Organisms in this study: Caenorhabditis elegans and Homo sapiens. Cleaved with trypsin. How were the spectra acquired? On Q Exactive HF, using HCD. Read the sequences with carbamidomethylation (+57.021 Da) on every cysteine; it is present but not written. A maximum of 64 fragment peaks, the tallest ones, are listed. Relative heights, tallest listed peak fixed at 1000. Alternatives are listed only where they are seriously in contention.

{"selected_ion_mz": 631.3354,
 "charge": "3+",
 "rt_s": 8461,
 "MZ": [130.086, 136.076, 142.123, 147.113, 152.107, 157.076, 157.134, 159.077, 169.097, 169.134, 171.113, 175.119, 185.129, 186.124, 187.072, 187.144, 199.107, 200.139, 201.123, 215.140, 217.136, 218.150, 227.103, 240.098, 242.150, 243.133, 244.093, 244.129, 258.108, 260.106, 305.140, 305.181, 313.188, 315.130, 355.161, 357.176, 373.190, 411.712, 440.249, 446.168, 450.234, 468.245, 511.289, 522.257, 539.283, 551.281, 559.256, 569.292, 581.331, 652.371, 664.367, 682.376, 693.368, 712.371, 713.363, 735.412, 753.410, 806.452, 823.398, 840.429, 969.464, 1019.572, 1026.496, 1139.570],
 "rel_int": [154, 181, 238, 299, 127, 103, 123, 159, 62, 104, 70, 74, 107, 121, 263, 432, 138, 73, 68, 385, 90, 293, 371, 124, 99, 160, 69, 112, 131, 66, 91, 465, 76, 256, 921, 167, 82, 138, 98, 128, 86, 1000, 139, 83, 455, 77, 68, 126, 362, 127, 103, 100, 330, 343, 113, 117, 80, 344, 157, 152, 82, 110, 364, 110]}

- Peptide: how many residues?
  17 amino acid residues.

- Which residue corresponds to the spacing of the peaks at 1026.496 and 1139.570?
  Between the peaks lies a gap of 113.074, matching leucine or isoleucine (L/I), for which the residue mass is 113.084.

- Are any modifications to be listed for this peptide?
  None to report.

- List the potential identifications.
  #1 LTPEQLAIGEQMIYSAK | very high

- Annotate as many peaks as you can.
  y4 at 468.245 | internal PEQ at 355.161 | y3 at 305.181 | internal PEQLA at 539.283 | a2 at 187.144 | b2 at 215.140 | internal PE at 227.103 | y9 at 1026.496 | y5 at 581.331 | y6 at 712.371 | y1 at 147.113 | y2 at 218.150 | internal GE at 187.072 | internal GEQ at 315.130 | imm(Y) at 136.076 | internal SA at 159.077 | y7-NH3 at 823.398 | y1-NH3 at 130.086 | y7 at 840.429 | y7-H2O++ at 411.712 | internal TP at 199.107 | internal EQ at 258.108 | internal GEQM at 446.168 | internal PEQLAI at 652.371 | b5 at 569.292 | internal EQ-H2O at 240.098 | internal LA-CO at 157.134 | b7-H2O at 735.412 | y10 at 1139.570 | internal LA at 185.129 | b6-H2O at 664.367 | b6 at 682.376 | internal QL at 242.150 | y4-H2O at 450.234 | y8 at 969.464 | internal QMI at 373.190 | b7 at 753.410 | b5-H2O at 551.281 | internal QLA at 313.188 | y2-H2O at 200.139 | internal IG at 171.113 | y2-NH3 at 201.123 | internal QM at 260.106

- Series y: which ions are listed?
  y1, y2, y3, y4, y5, y6, y7, y8, y9 and y10.

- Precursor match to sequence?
  Calculation gives m/z 631.3326, hence an error of +4.4 ppm.

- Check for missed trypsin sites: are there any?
  The peptide contains none.

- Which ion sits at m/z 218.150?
  mz=218.150; ion=y2; description=the last 2 residues (AK), charge 1+